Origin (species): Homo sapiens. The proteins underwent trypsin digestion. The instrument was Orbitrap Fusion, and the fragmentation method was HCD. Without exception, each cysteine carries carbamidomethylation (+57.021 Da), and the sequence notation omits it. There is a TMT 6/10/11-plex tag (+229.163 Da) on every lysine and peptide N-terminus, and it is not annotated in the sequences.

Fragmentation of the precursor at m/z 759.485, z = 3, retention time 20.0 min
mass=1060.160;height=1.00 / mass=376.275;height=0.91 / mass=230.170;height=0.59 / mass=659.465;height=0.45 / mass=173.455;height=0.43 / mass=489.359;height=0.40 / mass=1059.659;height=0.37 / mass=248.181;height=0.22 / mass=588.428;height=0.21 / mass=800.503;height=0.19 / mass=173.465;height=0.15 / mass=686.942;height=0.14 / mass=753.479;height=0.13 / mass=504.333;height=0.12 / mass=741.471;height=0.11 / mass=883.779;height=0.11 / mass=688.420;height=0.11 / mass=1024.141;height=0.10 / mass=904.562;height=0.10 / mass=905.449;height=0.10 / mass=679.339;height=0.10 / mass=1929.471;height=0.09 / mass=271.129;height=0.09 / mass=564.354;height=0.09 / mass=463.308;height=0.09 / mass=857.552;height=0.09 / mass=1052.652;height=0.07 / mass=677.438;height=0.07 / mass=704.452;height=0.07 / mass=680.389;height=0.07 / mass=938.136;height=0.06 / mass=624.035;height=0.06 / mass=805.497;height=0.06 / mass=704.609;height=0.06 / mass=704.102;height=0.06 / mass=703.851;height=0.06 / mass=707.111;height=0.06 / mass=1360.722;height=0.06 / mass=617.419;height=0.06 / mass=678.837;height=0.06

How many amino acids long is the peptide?
Its length is 12 residues.

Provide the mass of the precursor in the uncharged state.
Take the m/z, subtract 1.00728, multiply what remains by 3, and you get 2275.433 Da.

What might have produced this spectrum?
{"KGIKEEVQLTSK": "99%"}

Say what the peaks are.
376.275 -> y1 +K, 463.308 -> y2 +S, 564.354 -> y3 +T, 677.438 -> y4 +L, 805.497 -> y5 +Q, 904.562 -> y6 +V, 686.942 -> b6^2, 800.503 -> b8^2 +VQ, 753.479 -> prec-H2O^3, 230.170 -> intact tag